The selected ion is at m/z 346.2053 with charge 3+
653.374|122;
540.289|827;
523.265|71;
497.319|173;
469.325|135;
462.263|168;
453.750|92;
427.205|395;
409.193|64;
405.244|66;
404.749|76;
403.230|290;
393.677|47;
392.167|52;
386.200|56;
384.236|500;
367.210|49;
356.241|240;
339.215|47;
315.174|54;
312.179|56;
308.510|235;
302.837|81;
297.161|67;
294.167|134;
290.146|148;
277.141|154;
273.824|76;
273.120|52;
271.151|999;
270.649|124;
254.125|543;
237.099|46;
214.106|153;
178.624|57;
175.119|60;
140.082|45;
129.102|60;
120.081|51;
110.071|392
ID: NRIIHRDL, 65%; or VQRLIHRD, 25%; or NRLLHRVE, 5%
Observed mass: 1035.594 Da
Peak labels (top candidate):
653.374|122 = y5;
540.289|827 = y4;
523.265|71 = y4-NH3;
497.319|173 = b4;
469.325|135 = a4;
462.263|168 = unknown;
453.750|92 = unknown;
427.205|395 = unknown;
409.193|64 = int(HRD);
405.244|66 = unknown;
404.749|76 = unknown;
403.230|290 = y3;
393.677|47 = unknown;
392.167|52 = unknown;
386.200|56 = y3-NH3;
384.236|500 = b3;
367.210|49 = b3-NH3;
356.241|240 = a3;
339.215|47 = unknown;
315.174|54 = unknown;
312.179|56 = unknown;
308.510|235 = unknown;
302.837|81 = unknown;
297.161|67 = unknown;
294.167|134 = int(HR);
290.146|148 = unknown;
277.141|154 = unknown;
273.824|76 = unknown;
273.120|52 = unknown;
271.151|999 = b2;
270.649|124 = y4^2+;
254.125|543 = b2-NH3;
237.099|46 = unknown;
214.106|153 = unknown;
178.624|57 = unknown;
175.119|60 = unknown;
140.082|45 = unknown;
129.102|60 = unknown;
120.081|51 = unknown;
110.071|392 = imm H

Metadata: The analysed material came from Homo sapiens. Experimental condition: clinical group: acute myeloid leukemia; extract: HLA-bound peptides (immunoprecipitation). No enzymatic digestion preceded the measurement of these peptides. The method of fragmentation was HCD.